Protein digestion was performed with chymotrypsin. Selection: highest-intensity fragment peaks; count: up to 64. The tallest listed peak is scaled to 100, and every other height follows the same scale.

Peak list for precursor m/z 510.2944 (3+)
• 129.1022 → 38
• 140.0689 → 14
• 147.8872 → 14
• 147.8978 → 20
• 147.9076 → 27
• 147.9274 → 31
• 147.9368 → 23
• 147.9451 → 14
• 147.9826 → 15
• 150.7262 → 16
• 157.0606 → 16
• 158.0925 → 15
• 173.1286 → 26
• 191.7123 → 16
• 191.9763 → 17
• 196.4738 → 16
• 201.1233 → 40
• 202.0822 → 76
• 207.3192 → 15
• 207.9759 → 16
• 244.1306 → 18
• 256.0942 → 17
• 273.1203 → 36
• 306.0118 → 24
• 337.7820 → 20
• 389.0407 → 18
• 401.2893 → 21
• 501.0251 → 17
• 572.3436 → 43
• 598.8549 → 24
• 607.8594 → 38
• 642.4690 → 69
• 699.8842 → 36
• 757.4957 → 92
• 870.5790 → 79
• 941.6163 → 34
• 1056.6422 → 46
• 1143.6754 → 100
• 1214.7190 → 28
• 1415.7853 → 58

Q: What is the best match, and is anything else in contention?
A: ISNASDALDKIRLL
Chance of being right: 99%

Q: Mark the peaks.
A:
* 173.1286 = a2
* 201.1233 = b2
* 202.0822 = int SN
* 244.1306 = int DK
* 273.1203 = int SNA
* 401.2893 = y3
* 572.3436 = y10^2
* 598.8549 = y11-H2O^2
* 607.8594 = y11^2
* 642.4690 = y5
* 699.8842 = y13-NH3^2
* 757.4957 = y6
* 870.5790 = y7
* 941.6163 = y8
* 1056.6422 = y9
* 1143.6754 = y10
* 1214.7190 = y11
* 1415.7853 = y13

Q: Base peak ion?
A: Ion: y10. m/z: 1143.6754. Corresponds to the last 10 residues (SDALDKIRLL), charge 1+.

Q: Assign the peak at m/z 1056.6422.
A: m/z 1056.6422 represents y9, namely the last 9 residues (DALDKIRLL), charge 1+.

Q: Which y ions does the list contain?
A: y3, y5, y6, y7, y8, y9, y10, y11 and y13.